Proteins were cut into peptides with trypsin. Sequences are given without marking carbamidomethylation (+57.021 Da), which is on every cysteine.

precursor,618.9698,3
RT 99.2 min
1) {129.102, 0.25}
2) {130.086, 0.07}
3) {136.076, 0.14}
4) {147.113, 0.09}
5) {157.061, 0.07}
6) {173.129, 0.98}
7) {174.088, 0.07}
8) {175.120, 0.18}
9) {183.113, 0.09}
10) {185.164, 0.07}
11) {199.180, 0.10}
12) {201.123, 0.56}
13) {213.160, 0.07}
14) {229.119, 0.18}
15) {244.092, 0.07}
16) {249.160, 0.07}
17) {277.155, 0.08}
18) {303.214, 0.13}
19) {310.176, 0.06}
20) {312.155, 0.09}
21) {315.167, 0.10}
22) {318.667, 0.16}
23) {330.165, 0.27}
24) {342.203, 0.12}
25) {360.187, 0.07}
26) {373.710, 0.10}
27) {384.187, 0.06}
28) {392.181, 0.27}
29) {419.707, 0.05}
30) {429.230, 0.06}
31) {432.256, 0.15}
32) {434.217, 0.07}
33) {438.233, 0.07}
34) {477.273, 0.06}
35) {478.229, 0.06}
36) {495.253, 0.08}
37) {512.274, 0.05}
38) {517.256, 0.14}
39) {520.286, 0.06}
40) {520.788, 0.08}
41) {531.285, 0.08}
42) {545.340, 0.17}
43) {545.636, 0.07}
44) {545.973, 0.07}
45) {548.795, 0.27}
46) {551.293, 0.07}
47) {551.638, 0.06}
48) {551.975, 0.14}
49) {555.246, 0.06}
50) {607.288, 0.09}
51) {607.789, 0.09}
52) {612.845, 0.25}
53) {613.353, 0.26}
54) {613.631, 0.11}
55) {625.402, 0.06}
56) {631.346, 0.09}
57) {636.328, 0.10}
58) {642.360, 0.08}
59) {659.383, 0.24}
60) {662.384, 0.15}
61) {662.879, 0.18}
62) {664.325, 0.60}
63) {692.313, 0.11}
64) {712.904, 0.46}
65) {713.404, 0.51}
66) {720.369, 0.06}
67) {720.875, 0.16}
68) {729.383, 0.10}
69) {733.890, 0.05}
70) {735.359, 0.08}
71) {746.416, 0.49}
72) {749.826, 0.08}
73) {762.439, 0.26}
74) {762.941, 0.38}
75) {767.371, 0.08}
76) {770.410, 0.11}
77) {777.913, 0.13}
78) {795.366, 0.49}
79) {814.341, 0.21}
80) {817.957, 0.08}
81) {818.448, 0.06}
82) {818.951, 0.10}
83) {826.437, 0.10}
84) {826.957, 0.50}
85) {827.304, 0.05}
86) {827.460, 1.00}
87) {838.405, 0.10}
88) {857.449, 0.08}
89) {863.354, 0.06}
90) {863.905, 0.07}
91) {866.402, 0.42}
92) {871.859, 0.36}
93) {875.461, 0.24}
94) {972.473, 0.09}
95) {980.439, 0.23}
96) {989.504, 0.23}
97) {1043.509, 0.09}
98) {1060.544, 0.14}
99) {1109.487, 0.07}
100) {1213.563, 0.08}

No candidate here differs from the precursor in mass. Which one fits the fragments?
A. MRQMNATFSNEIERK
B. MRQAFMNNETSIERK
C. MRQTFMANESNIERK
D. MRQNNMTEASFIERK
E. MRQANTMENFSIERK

Best fit: C
Matched b and y ions by option: 7 for A, 4 for B, 19 for C, 4 for D and 4 for E.

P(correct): 99%
Annotation:
129.102  y1-H2O
130.086  y1-NH3
147.113  y1
303.214  y2
315.167  int SNI
373.710  y6(2+)
429.230  y7-H2O(2+)
432.256  y3
438.233  y7(2+)
495.253  y8(2+)
517.256  b4
545.340  y4
555.246  b9(2+)
636.328  a5
642.360  y5-NH3
659.383  y5
664.325  b5
729.383  y6-NH3
746.416  y6
767.371  a6
795.366  b6
838.405  a7
857.449  y7-H2O
866.402  b7
875.461  y7
972.473  y8-NH3
980.439  b8
989.504  y8
1043.509  y9-NH3
1060.544  y9
1109.487  b9